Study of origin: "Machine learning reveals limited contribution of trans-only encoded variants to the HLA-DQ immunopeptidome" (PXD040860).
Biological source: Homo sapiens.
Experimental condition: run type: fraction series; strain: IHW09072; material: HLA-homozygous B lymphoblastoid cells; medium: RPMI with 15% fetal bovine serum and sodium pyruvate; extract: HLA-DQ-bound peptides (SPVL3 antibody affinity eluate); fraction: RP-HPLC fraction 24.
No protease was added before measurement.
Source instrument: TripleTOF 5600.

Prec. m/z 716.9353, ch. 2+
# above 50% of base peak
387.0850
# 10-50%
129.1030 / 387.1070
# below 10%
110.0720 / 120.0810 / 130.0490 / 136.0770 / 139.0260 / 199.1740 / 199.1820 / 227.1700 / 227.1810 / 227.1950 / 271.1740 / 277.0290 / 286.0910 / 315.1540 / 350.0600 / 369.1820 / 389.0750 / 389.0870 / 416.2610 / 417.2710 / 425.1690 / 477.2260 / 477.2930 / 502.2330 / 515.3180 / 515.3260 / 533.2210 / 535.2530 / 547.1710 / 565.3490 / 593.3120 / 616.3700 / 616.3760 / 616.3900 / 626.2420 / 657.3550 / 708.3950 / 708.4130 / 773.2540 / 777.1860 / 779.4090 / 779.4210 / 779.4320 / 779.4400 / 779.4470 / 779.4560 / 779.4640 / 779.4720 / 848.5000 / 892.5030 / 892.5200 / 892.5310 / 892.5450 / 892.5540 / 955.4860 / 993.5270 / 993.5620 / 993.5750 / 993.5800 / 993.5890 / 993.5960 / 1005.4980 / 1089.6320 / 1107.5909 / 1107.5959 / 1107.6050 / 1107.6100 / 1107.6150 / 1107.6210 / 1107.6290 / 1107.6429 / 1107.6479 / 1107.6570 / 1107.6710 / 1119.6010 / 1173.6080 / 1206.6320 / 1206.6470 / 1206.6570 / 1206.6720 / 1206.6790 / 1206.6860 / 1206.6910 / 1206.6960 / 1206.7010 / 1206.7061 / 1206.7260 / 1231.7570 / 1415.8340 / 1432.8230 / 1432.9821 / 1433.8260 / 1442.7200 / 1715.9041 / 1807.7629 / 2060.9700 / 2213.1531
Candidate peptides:
  LLVNTLYTVRVAA: 0.90
Calculated mass: 1431.8449 Da
Error: +7.7 ppm
Explained intensity: 13%
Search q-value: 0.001
Protein: Sortilin-related receptor (SORL1, Q92673)
Species: Homo sapiens
Observed mass: 1431.856 Da
Residues the ladder does not order: R10-A13
Fragment ions: {"y4": 416.2610, "y5": 515.3260, "y6": 616.3760, "y7": 779.4400, "y8": 892.5200, "y9": 993.5750, "y10": 1107.6150, "y11": 1206.6860, "b2": 227.1700, "a2": 199.1820, "precursor-NH3^2+": 708.4130, "imm Y": 136.0770}